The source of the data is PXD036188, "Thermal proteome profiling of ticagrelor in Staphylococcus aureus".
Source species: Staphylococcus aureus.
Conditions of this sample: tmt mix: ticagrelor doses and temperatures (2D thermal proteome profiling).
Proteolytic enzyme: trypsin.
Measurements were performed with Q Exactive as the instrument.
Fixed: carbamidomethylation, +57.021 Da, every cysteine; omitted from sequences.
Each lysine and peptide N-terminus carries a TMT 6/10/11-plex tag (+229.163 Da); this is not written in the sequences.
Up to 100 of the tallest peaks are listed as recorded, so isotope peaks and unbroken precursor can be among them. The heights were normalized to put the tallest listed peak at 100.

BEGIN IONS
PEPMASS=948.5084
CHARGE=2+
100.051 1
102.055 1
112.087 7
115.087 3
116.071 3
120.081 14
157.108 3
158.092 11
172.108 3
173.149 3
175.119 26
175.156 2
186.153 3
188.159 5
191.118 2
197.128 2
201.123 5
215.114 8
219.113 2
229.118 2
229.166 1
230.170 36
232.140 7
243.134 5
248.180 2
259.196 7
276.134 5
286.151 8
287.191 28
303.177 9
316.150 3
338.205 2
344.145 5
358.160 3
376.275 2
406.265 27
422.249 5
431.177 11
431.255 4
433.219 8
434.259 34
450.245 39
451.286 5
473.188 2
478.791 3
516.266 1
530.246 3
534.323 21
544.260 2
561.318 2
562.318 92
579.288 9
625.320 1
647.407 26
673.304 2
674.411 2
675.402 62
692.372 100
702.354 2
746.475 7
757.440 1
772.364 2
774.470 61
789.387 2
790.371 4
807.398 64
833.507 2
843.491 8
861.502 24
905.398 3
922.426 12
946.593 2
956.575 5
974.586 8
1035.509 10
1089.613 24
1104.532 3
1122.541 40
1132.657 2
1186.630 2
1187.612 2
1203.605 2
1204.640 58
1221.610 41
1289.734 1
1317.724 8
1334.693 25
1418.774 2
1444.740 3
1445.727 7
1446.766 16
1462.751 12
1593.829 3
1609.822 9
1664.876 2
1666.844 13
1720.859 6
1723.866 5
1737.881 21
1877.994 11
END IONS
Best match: GFQIVSLDDIEFAGR
Match probability: 0.99
Alternative assignments: -
Theoretical neutral mass: 1894.9992 Da
Error: +1.6 ppm
Cleavages seen: 14 of 14
Precursor neutral mass: 1895.002 Da
Marked peaks:
102.06 → Imm-E
112.09 → Imm-R-NH3
120.08 → Imm-F
157.11 → y1-H2O
158.09 → y1-NH3
175.12 → y1
191.12 → int FA-CO
201.12 → int SL
215.11 → y2-NH3
219.11 → int FA
229.12 → int LD
230.17 → tag ion
232.14 → y2
243.13 → int IE
259.20 → a1
276.13 → int FQ
286.15 → y3-NH3
287.19 → b1
303.18 → y3
316.15 → int SLD
344.15 → int LDD
358.16 → int DIE
406.27 → a2
431.18 → int SLDD
433.22 → y4-NH3
434.26 → b2
450.25 → y4
473.19 → int DDIE
534.32 → a3
562.32 → b3
579.29 → y5
647.41 → a4
675.40 → b4
692.37 → y6
746.48 → a5
757.44 → b5-NH3
774.47 → b5
789.39 → y7-H2O
790.37 → y7-NH3
807.40 → y7
833.51 → a6
843.49 → b6-H2O
861.50 → b6
905.40 → y8-NH3
922.43 → y8
946.59 → a7
956.58 → b7-H2O
974.59 → b7
1035.51 → y9
1089.61 → b8
1104.53 → y10-H2O
1122.54 → y10
1186.63 → b9-H2O
1187.61 → b9-NH3
1203.61 → y11-H2O
1204.64 → b9
1221.61 → y11
1289.73 → a10
1317.72 → b10
1334.69 → y12
1418.77 → a11
1444.74 → y13-H2O
1445.73 → y13-NH3
1446.77 → b11
1462.75 → y13
1593.83 → b12
1609.82 → y14
1664.88 → b13